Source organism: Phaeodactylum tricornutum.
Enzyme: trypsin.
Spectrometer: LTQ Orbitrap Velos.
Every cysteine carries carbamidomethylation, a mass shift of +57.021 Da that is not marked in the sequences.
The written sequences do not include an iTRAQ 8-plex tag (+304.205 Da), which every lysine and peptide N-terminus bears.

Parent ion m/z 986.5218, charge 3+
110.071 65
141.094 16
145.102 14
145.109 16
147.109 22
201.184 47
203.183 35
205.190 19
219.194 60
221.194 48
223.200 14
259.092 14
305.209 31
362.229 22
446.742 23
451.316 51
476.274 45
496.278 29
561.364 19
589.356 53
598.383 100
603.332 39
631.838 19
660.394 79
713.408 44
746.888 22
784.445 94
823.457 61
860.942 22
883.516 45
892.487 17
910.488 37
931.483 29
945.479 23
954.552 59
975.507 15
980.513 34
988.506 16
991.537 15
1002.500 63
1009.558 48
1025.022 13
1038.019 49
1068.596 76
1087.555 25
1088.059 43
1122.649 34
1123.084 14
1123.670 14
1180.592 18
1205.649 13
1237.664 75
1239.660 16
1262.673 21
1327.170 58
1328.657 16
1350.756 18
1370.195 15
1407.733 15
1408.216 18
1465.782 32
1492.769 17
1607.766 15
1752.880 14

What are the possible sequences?
#1 GNIAYSVLDIDTEGHNAVADFK, probability 99%

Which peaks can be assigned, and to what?
110.07 -> imm(H) | 305.21 -> intact tag | 362.23 -> b(1) | 451.32 -> y(1) | 476.27 -> b(2) | 561.36 -> a(3) | 589.36 -> b(3) | 598.38 -> y(2) | 603.33 -> y(8)²⁺ | 631.84 -> y(9)²⁺ | 660.39 -> b(4) | 713.41 -> y(3) | 746.89 -> y(11)²⁺ | 784.45 -> y(4) | 823.46 -> b(5) | 860.94 -> y(13)²⁺ | 883.52 -> y(5) | 892.49 -> b(6)-H2O | 910.49 -> b(6) | 945.48 -> b(15)²⁺ | 954.55 -> y(6) | 980.51 -> p-H2O³⁺ | 991.54 -> b(7)-H2O | 1002.50 -> b(16)²⁺ | 1009.56 -> b(7) | 1038.02 -> b(17)²⁺ | 1068.60 -> y(7) | 1087.56 -> b(18)²⁺ | 1088.06 -> b(18)²⁺ M+1 | 1122.65 -> b(8) | 1123.08 -> b(19)²⁺ | 1180.59 -> b(20)²⁺ | 1205.65 -> y(8) | 1237.66 -> b(9) | 1262.67 -> y(9) | 1350.76 -> b(10) | 1465.78 -> b(11) | 1492.77 -> y(11) | 1607.77 -> y(12) | 1752.88 -> b(14)